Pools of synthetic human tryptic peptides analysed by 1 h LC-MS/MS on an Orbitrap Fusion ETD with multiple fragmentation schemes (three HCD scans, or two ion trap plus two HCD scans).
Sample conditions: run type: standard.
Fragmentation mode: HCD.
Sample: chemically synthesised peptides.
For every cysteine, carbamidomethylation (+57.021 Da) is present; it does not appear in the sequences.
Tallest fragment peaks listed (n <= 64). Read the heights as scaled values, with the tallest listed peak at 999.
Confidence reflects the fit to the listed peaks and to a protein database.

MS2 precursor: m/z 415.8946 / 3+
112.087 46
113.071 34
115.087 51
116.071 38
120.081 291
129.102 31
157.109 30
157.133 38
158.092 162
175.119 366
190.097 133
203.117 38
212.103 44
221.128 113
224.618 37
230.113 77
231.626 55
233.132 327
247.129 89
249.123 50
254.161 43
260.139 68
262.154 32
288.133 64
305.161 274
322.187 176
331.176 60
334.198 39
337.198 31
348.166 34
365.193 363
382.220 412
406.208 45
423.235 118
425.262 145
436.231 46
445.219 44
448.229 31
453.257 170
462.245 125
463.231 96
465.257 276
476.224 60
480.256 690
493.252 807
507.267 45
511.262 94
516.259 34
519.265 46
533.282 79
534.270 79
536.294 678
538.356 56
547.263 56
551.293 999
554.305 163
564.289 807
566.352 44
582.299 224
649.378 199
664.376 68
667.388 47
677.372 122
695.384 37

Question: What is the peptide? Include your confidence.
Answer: EPRQALAGTFR [0.99]

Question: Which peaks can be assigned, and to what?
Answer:
112.087	immonium R-NH3
120.081	immonium F
157.109	y1-H2O
158.092	y1-NH3
175.119	y1
203.117	y3-H2O++
212.103	internal AGT-H2O
221.128	internal TF-CO
230.113	internal AGT
231.626	y4-H2O++
247.129	b4-H2O++
249.123	internal TF
254.161	internal PR
305.161	y2-NH3
322.187	y2
365.193	b3-H2O
382.220	internal PRQ
406.208	y3-NH3
423.235	y3
453.257	internal PRQA
462.245	y4-H2O
463.231	y4-NH3
480.256	y4
493.252	b4-H2O
511.262	b4
533.282	y5-H2O
534.270	y5-NH3
551.293	y5
554.305	a5
564.289	b5-H2O
582.299	b5
664.376	y6
667.388	a6
677.372	b6-H2O
695.384	b6

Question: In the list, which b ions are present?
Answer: b4, b5 and b6.

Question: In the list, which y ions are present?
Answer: y1, y2, y3, y4, y5 and y6.